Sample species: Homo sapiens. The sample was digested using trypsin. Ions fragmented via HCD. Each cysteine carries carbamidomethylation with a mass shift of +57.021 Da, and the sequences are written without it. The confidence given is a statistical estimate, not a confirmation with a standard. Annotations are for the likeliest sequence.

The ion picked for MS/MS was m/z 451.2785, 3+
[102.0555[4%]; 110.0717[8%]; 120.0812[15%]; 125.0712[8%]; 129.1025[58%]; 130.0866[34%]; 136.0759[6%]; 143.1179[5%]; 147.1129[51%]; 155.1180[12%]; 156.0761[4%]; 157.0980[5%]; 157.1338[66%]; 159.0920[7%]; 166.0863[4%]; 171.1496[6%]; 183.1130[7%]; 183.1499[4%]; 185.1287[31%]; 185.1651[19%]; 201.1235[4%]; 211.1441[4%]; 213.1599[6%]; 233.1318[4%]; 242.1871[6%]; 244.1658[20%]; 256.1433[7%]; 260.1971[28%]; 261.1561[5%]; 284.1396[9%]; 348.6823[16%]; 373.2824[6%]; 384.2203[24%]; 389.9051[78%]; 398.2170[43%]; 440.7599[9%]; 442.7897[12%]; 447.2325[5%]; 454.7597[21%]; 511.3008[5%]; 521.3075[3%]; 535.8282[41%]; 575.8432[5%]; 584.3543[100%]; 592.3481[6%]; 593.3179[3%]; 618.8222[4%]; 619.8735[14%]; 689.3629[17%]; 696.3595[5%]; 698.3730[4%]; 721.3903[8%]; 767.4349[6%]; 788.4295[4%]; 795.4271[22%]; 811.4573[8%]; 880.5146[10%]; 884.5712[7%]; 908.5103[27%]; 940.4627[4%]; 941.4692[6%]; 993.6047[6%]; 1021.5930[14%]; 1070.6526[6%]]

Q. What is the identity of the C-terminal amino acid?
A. Lysine, i.e. K.

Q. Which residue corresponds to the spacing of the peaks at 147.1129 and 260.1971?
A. A residue mass of 113.0841, that of leucine or isoleucine (L/I), matches the observed gap of 113.0842.

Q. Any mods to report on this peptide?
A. No modifications to list.

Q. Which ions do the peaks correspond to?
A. {"129.1025": "y1-18", "130.0866": "y1-17", "147.1129": "y1", "157.1338": "a2", "159.0920": "Imm-W", "185.1287": "b2", "185.1651": "internal VI-28", "213.1599": "internal VI", "242.1871": "y2-18", "256.1433": "internal PW-28", "260.1971": "y2", "284.1396": "internal PW", "373.2824": "y3", "389.9051": "y9^3", "442.7897": "y7^2", "535.8282": "y8^2", "575.8432": "y9-17^2", "584.3543": "y9^2", "619.8735": "y10^2", "696.3595": "internal PWQRQ", "795.4271": "internal PWQRQV", "884.5712": "y7", "1070.6526": "y8"}

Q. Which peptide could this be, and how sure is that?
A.
* LAPWQRQVILK, 99%